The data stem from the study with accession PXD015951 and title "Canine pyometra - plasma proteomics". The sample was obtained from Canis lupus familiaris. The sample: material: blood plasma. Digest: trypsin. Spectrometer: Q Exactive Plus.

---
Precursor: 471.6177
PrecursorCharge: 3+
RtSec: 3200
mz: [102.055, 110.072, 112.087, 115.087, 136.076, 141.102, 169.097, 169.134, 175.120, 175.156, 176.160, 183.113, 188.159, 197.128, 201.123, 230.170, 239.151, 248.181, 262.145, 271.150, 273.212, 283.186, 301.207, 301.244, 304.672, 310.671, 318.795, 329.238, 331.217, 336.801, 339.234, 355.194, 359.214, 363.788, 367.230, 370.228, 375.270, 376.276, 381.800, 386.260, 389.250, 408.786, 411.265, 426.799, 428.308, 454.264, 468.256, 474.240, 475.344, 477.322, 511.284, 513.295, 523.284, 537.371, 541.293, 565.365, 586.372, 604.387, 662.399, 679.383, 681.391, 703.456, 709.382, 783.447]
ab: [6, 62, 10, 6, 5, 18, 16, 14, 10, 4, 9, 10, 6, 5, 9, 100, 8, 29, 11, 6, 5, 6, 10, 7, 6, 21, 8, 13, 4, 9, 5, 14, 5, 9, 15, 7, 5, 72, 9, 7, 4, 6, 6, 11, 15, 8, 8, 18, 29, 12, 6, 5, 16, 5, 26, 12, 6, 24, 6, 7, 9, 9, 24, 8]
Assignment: (+229.16)-HSSPAVEVK(+229.16) with an M+1 precursor
ID confidence: 90%
Could also be: none in contention
PTMs: a TMT 6/10/11-plex tag on the N-terminus and a TMT 6/10/11-plex tag on K9
Formula: C57[13C]8H108N14[15N]2O18
Monoisotopic mass: 1410.8237 Da
Cleavages seen: 7 of 8
Peak labels: immonium E at 102.055, immonium H at 110.072, internal PA-CO at 141.102, internal PA at 169.097, intact tag at 230.170, b3-H2O(2+) at 262.145, b3(2+) at 271.150, b4-H2O(2+) at 310.671, a1 at 339.234, b5(2+) at 355.194, b1 at 367.230, y1 at 376.276, b2 at 454.264, y2 at 475.344, a3 at 513.295, b3-H2O at 523.284, b3 at 541.293, y3-H2O at 586.372, y3 at 604.387, a5 at 681.391, y4 at 703.456, b5 at 709.382